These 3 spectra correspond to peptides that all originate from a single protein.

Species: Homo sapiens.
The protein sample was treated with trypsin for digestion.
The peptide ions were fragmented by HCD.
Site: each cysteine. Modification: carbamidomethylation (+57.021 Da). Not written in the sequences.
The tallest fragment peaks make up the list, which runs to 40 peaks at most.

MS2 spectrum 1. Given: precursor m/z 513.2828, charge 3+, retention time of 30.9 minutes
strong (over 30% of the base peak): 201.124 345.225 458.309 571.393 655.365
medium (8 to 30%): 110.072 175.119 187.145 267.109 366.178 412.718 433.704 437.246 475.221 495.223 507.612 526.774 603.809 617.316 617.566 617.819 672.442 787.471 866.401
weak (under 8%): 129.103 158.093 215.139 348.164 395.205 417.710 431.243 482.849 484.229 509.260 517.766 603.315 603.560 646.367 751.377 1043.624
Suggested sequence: DIHEKQDTLIGLR
Estimated probability: 0.99
Also possible: none in contention
Labelled peaks: y1+ 175.12, y3+ 345.23, y4+ 458.31, y5+ 571.39, y6+ 672.44, y7+ 787.47, y9+ 1043.62, y11++ 655.37, y11+++ 437.25, b3+ 366.18, b4+ 495.22, b6+ 751.38, b7+ 866.40, b7++ 433.70, b8++ 484.23, y1-NH3+ 158.09, y11-H2O++ 646.37, b3-H2O+ 348.16, b8-H2O++ 475.22, b11-NH3++ 617.32, a2+ 201.12, precursor-NH3+++ 507.61, int TL-CO 187.15, int TL 215.14, int HE 267.11, int HEK 395.21, imm. H 110.07

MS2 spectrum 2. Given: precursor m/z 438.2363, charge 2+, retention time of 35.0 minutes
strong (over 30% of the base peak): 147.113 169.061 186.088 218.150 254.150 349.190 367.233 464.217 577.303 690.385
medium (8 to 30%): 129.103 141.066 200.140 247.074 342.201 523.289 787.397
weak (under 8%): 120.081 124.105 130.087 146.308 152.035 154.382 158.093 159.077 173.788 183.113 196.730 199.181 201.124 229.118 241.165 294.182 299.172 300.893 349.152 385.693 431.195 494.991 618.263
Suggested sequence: ANLLN(deam)MAK
Estimated probability: 0.99
Also possible: none in contention
Labelled peaks: y1+ 147.11, y2+ 218.15, y3+ 349.19, y4+ 464.22, y5+ 577.30, y6+ 690.39, b2+ 186.09, b3+ 299.17, y1-H2O+ 129.10, y1-NH3+ 130.09, y2-H2O+ 200.14, y2-NH3+ 201.12, y7-NH3+ 787.40, b2-NH3+ 169.06, a2+ 158.09, int LN(deam) 229.12, int N(deam)M 247.07, int LLN(deam) 342.20, int LN(deam)MA 431.20

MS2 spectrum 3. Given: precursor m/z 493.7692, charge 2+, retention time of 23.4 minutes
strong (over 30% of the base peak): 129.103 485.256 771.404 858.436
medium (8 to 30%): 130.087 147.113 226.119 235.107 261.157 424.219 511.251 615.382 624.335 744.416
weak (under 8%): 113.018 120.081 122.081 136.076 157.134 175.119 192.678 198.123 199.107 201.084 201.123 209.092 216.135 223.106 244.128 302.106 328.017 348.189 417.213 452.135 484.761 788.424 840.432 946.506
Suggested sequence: KSFLSYNK
Estimated probability: 0.99
Also possible: none in contention
Labelled peaks: y1+ 147.11, y2+ 261.16, y3+ 424.22, y4+ 511.25, y5+ 624.34, y6+ 771.40, y7+ 858.44, b2+ 216.14, b7+ 840.43, y1-H2O+ 129.10, y1-NH3+ 130.09, y2-NH3+ 244.13, b2-H2O+ 198.12, b2-NH3+ 199.11, precursor-H2O++ 484.76, precursor-NH3++ 485.26, int LS 201.12, int SF 235.11, int SFL 348.19, imm. F 120.08, imm. Y 136.08

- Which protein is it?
  RUN and FYVE domain-containing protein 2 (RUFY2, Q8WXA3).

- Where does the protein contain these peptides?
  ANLLNMAK (12-19), KSFLSYNK (62-69), DIHEKQDTLIGLR (339-351).

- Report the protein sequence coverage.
  The sequence coverage is 29 of 606 residues, equal to 5%.